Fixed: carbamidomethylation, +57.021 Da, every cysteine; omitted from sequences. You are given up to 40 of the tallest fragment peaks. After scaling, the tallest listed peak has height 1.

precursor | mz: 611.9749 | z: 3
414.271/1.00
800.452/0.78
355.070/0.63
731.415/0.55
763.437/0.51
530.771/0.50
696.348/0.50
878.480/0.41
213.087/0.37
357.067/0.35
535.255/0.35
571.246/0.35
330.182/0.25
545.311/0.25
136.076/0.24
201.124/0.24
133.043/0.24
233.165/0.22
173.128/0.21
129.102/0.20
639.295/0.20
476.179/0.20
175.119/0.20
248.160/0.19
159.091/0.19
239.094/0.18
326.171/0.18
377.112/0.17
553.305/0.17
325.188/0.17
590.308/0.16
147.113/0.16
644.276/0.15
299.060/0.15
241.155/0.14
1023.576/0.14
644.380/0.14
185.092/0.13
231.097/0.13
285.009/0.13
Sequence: SCEVVSVCLPLNLDTK, strong, 90%
Mods: only the fixed ones
Bonds covered: 6 of 15
Species: Homo sapiens
Precursor neutral mass: 1832.903 Da
Order not shown by the fragments: S1-E3, V5-L9, P10-L11, N12-D14
Peak assignments: 129.102 [y1-H2O]; 133.043 [Imm-C(cam)]; 147.113 [y1]; 248.160 [y2]; 377.112 [b3]; 476.179 [b4]; 590.308 [y5]; 644.276 [b6-H2O]; 800.452 [y7]

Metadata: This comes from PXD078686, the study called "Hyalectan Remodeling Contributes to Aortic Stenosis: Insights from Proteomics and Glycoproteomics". Taxonomy: Homo sapiens. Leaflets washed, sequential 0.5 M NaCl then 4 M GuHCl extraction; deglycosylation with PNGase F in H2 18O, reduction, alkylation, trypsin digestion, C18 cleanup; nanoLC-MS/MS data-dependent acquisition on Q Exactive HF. Conditions of this sample: material: aortic valve leaflet; extract: 4 M guanidine hydrochloride extract (core matrisome), deglycosylated. The digestion used trypsin. Fragmentation by HCD; spectra measured on Q Exactive HF.